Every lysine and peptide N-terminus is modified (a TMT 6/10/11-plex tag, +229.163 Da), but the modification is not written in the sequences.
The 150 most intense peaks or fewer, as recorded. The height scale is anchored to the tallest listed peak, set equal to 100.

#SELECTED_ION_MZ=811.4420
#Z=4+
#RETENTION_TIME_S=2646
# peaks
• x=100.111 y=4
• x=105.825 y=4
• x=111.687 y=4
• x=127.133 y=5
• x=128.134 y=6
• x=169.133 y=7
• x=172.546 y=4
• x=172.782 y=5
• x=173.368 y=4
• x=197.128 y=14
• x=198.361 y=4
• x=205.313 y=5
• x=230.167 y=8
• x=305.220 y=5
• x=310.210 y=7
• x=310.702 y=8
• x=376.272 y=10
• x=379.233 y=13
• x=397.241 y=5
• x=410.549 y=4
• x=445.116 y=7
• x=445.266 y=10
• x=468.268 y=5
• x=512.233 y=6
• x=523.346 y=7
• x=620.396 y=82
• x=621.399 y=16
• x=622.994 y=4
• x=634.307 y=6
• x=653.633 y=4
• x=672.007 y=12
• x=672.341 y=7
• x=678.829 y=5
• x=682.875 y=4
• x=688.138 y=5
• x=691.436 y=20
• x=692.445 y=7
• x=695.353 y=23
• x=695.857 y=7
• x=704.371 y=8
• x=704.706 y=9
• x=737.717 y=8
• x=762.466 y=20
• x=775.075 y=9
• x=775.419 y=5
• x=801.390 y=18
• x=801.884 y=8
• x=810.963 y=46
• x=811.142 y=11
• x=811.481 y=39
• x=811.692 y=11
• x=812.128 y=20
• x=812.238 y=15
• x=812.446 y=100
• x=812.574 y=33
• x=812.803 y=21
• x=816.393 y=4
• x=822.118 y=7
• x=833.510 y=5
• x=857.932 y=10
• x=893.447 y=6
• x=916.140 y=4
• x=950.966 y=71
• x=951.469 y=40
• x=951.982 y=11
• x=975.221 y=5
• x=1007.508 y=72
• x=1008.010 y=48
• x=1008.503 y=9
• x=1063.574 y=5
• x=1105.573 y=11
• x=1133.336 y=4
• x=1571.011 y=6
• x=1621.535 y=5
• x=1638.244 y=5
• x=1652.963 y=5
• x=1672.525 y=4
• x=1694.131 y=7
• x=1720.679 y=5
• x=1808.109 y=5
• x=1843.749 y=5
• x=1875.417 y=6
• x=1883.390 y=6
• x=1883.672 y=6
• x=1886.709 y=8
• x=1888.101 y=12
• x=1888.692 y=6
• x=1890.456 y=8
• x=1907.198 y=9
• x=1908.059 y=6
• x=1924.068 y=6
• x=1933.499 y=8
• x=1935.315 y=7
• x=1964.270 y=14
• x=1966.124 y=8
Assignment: AYVEHFIQGDPDLADLPVLSAAAPFK (strong)
PTMs: only the fixed ones
Elemental formula: C146[13C]8H234N32[15N]2O42
Monoisotopic mass: 3241.7429 Da
Precursor error: -1.2 ppm
Cleavages seen: 13 of 25
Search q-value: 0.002
Stretches of unproven order: A1-D10, P11-D12, P17-V18, L19-S20
Assigned peaks:
ion	m/z
y1	376.272
y2	523.346
y3	620.396
y3(2+)	310.702
y4	691.436
y5	762.466
y6	833.510
b10(2+)	695.353
b12(2+)	801.390
b13(2+)	857.932
b14(2+)	893.447
b15(2+)	950.966
b16(2+)	1007.508
b18(2+)	1105.573
internal-PV-CO	169.133
internal-PV	197.128
internal-LPV	310.210
internal-PDLAD	512.233
tag reporter	127.133
tag reporter	128.134
y3 13C	621.399
y4 13C	692.445
b10(2+) 13C	695.857
b15(2+) 13C	951.469
b16(2+) 13C	1008.010
b16(2+) 13C2	1008.503

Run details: Digestion of the proteins employed trypsin. The method of fragmentation was HCD.